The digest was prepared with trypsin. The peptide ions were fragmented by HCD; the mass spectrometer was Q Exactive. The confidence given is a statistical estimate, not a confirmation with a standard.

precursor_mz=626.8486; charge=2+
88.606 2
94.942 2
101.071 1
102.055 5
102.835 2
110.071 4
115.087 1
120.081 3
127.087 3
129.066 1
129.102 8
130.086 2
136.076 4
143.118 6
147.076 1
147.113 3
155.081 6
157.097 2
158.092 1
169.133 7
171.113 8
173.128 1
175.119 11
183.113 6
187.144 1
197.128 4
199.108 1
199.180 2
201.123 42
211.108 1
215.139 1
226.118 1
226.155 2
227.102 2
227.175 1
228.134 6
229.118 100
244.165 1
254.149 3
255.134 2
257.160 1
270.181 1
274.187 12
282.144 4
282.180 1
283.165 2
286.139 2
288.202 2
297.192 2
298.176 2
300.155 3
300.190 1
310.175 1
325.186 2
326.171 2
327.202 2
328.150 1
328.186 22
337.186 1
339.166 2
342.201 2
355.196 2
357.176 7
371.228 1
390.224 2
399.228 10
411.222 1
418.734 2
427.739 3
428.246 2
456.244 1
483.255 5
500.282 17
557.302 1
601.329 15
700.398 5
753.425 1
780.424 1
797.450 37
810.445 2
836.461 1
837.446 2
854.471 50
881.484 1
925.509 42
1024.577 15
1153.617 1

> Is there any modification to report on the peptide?
Modifications to report: none.

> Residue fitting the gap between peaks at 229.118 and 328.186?
The gap equals 99.068 and corresponds to valine (V), which has a residue mass of 99.068.

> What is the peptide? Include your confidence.
VEVAGPVTPEVR (confident)

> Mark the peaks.
ion	m/z
y1	175.12
y2	274.19
y4	500.28
y5	601.33
y6	700.40
y7	797.45
y8	854.47
y8++	427.74
y9	925.51
y10	1024.58
y11	1153.62
b2	229.12
b3	328.19
b5	456.24
y1-NH3	158.09
y2-NH3	257.16
y4-NH3	483.26
y7-NH3	780.42
y7-H2O++	390.22
y8-H2O	836.46
y8-NH3	837.45
y8-H2O++	418.73
b2-H2O	211.11
b3-H2O	310.18
a2	201.12
a3	300.19
a5	428.25
internal AG-CO	101.07
internal GP-CO	127.09
internal AG	129.07
internal VA-CO	143.12
internal GP	155.08
internal PV-CO	169.13
internal VA	171.11
internal PV	197.13
internal TP	199.11
internal AGP	226.12
internal PE	227.10
internal VAG	228.13
internal GPV	254.15
internal EVA-H2O	282.14
internal PVT	298.18
internal EVA	300.16
internal VAGP	325.19
internal PEV	326.17
internal TPE	328.15
internal GPVT	355.20
internal EVAG	357.18
Imm-E	102.06

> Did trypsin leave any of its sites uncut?
No site was missed.

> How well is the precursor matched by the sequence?
The theoretical value, m/z 626.8484, yields a relative error of +0.3 ppm.

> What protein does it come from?
Exonuclease SbcD (COPRO5265_0515, B5Y7X6, Coprothermobacter proteolyticus), residues 272 to 283.